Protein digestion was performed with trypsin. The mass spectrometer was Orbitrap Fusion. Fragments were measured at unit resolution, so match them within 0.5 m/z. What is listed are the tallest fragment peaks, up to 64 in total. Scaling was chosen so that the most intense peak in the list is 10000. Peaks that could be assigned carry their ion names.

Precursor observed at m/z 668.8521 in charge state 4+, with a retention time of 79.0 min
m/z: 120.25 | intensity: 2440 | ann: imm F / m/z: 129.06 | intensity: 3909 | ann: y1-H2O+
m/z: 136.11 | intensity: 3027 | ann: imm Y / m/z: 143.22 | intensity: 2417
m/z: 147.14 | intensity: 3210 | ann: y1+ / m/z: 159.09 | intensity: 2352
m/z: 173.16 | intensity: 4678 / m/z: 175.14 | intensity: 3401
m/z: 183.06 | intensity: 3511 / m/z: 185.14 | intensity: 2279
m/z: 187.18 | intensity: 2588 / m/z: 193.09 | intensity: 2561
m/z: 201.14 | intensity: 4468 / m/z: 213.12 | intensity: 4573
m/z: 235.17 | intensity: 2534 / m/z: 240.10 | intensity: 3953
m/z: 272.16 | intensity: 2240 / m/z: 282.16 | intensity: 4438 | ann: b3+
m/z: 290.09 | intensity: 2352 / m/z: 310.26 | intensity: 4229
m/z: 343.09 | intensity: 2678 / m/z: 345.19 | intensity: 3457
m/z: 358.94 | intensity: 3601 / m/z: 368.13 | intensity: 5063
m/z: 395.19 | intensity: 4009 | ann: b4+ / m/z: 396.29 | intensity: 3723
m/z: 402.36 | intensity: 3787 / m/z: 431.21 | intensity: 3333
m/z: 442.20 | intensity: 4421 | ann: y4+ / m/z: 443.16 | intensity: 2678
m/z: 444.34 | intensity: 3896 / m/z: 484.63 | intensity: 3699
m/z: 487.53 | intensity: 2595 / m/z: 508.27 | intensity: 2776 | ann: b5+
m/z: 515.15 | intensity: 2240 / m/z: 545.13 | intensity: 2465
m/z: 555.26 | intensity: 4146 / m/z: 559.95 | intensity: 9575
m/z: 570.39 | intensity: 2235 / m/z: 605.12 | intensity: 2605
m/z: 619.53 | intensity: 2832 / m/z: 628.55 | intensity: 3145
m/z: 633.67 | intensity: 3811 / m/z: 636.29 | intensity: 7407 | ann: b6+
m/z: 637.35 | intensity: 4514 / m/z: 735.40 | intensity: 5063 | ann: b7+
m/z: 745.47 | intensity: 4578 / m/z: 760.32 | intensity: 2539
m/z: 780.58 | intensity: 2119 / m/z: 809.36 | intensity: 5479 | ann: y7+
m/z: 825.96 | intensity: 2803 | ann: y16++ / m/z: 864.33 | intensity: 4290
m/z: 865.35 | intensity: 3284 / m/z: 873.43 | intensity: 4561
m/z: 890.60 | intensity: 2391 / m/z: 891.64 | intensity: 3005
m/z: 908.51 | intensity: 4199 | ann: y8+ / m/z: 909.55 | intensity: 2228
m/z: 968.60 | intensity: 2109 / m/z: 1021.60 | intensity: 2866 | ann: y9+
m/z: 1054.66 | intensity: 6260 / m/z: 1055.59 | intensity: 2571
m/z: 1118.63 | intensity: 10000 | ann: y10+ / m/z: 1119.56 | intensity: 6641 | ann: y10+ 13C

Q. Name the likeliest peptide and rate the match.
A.
  SGHIIQVSSIGGISAFPLVGM(ox)YHASK, very high, 99%

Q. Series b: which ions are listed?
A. b3, b4, b5, b6 and b7.